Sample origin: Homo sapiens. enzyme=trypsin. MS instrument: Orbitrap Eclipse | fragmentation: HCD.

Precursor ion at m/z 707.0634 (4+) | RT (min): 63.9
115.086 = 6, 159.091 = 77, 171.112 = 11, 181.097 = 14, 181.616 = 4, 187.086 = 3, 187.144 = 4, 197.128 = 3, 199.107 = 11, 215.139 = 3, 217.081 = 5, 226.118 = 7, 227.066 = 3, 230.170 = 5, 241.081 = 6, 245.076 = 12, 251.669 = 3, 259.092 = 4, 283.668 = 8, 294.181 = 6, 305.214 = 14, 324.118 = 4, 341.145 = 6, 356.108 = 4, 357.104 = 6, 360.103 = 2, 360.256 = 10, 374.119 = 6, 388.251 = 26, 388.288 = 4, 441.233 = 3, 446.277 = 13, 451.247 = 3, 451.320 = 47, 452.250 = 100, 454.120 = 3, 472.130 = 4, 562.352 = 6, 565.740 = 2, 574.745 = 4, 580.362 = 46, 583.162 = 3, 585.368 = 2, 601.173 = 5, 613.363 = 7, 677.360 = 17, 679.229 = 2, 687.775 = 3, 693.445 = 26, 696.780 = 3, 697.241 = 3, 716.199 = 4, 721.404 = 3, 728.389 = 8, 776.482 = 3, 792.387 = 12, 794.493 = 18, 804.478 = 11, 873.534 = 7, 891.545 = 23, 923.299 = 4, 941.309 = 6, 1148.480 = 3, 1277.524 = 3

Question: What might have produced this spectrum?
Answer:
- [+304.2071]-M[+15.9949]PQDGS[+79.9663]DDEDEEWPTLEK[+304.2071] (0.99)

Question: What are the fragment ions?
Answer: 452.250 is b1; 159.091 is imm. W; 451.320 is y1; 580.362 is y2; 693.445 is y3; 891.545 is y5; 794.493 is y4; 677.360 is b3; 305.214 is tag ion; 181.097 is int. PT-H2O; 446.277 is y5²⁺; 245.076 is int. DE; 792.387 is b4; 171.112 is int. PT-CO; 199.107 is int. PT; 728.389 is b4-CH4SO; 873.534 is y5-H2O; 226.118 is int. PQ; 613.363 is b3-CH4SO; 374.119 is int. EDE; 562.352 is y2-H2O; 241.081 is int. EE-H2O; 341.145 is int. PQD; 217.081 is int. DE-CO; 259.092 is int. EE; 187.144 is int. TL-CO; 356.108 is int. EDE-H2O; 215.139 is int. TL; 776.482 is y4-H2O; 197.128 is int. TL-H2O; 1277.524 is b9-H3PO4; 1148.480 is b8-H3PO4; 441.233 is int. PTLE; 227.066 is int. DE-H2O; 360.103 is int. DDE

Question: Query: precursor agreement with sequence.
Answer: The mass error is -1.4 ppm, as the calculated m/z is 707.0644.

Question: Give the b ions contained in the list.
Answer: b1, b3 and b4.

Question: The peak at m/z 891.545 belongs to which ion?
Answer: The peak at m/z 891.545 is y5: the last 5 residues (PTLEK), charge 1+.